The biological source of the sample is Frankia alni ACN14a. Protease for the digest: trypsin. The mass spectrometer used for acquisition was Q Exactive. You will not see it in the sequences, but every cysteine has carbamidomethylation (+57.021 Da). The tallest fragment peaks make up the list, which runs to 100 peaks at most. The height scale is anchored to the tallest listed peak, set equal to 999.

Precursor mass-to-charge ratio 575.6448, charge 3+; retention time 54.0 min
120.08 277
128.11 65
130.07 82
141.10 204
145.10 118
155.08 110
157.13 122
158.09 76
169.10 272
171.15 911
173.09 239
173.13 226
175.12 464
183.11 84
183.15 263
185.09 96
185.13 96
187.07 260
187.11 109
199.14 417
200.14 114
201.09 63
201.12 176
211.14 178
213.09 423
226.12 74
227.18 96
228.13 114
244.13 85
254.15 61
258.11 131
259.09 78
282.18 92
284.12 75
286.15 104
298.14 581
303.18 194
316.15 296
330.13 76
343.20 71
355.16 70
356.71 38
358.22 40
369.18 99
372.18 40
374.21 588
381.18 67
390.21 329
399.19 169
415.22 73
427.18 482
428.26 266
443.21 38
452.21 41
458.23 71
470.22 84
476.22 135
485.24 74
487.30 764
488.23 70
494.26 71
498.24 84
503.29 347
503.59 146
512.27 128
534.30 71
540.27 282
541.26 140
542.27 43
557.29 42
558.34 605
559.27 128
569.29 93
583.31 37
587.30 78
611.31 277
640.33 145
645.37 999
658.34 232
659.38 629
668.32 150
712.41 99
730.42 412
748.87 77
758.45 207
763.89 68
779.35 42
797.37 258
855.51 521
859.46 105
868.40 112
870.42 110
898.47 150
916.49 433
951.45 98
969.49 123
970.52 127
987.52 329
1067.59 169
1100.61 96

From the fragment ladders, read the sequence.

The 3+ precursor ion, m/z 575.6448, has neutral mass 1723.913 Da.

Start at 19.018 (water plus a proton) and follow the y series from the C-terminus:
y1 175.12: +156.10 = R
y2 303.18: +128.06 = Q
y3 390.21: +87.03 = S
y4 503.29: +113.08 = L/I
y6 645.37: +142.08 = perhaps A + A
y7 758.45: +113.08 = L/I
y8 855.51: +97.06 = P
y9 970.52: +115.01 = D
y10 1067.59: +97.07 = P
Difference between MH+ and the last y ion: 657.33 = unidentified residues

b series from the N-terminal end, starting value H+ (1.007):
b2 201.12: +200.11 = a mass that would fit L/I + S, or T + V
b3 316.15: +115.03 = D
b4 415.22: +99.07 = V
b6 587.30: +172.08 = a mass that would fit A + T
b7 658.34: +71.04 = A
b9 870.42: +212.08 = a mass that would fit D + P

Combined: <200.11>DV<172.08>APDPL<142.08>LSQR. These steps give only the mass of each gap. Leu and Ile weigh the same, so both are written L.

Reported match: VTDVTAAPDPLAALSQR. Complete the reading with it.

Gap 200.11 -> VT (200.116)
Gap 172.08 -> TA (172.085)
Gap 142.08 -> AA (142.074)
Total: 1723.910 Da calculated, 1723.913 Da from the precursor.

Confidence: 0.99
Assigned peaks: y1-NH3 (158.09); a2 (173.13); y1 (175.12); b2-H2O (183.11); b2 (201.12); internal-TAA-H2O (226.12); internal-TAA (244.13); internal-PLA (282.18); internal-APD (284.12); y2-NH3 (286.15); b3-H2O (298.14); y2 (303.18); b3 (316.15); internal-VTAA (343.20); internal-AAPD (355.16); internal-APDP (381.18); y3 (390.21); b4 (415.22); y8(2+) (428.26); internal-PDPLA (494.26); y4 (503.29); y10(2+) (534.30); b6-H2O (569.29); b6 (587.30); b7-H2O (640.33); y6 (645.37); b7 (658.34); y7 (758.45); y8 (855.51); b9 (870.42); y9 (970.52); y10 (1067.59)
Another precursor seems to contribute: VVPAEELAGEATALAQR, 3+, precursor 575.65. Ions: b2 (199.14); y3 (374.21); y4 (487.30); y5 (558.34); y6 (659.38); y7 (730.42); y8 (859.46); y9 (916.49); y10 (987.52); y11 (1100.61)